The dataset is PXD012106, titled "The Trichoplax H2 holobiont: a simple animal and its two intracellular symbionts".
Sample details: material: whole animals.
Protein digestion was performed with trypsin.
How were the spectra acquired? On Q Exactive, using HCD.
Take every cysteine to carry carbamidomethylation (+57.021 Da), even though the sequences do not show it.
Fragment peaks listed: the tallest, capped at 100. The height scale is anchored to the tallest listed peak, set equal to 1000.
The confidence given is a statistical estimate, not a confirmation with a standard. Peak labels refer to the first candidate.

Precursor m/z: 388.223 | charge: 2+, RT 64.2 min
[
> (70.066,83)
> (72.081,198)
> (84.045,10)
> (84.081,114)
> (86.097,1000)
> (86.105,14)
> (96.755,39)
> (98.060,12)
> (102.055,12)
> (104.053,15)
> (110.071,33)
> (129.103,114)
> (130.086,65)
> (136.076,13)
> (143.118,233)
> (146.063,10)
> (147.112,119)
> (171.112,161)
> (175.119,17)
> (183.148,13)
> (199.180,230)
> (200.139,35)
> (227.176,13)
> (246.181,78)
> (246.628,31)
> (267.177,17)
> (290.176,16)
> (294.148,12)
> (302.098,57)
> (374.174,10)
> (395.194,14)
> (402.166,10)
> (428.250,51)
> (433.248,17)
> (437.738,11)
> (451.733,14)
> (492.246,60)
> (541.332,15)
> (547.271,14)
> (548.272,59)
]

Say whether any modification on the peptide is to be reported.
Yes, oxidation on M6.

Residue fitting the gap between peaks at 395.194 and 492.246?
The spacing of 97.052 matches proline (P), whose residue mass is 97.053.

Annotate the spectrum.
y1+: 147.112
y2+: 294.148
y3+: 395.194
y4+: 492.246
y4++: 246.628
b2+: 171.112
y1-H2O+: 129.103
y1-NH3+: 130.086
y4-CH4SO+: 428.250
y5-CH4SO+: 541.332
a2+: 143.118
imm. P: 70.066
imm. V: 72.081
imm. K-NH3: 84.081
imm. L/I: 86.097
imm. M: 104.053

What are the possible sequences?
{"AVLPTM(ox)K": "near certain, 98%"}

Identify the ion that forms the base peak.
Ion: imm. L/I. m/z: 86.097. Corresponds to the immonium ion of leucine or isoleucine.

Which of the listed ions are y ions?
y1, y2, y3 and y4.

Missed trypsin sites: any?
None present.

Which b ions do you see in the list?
b2.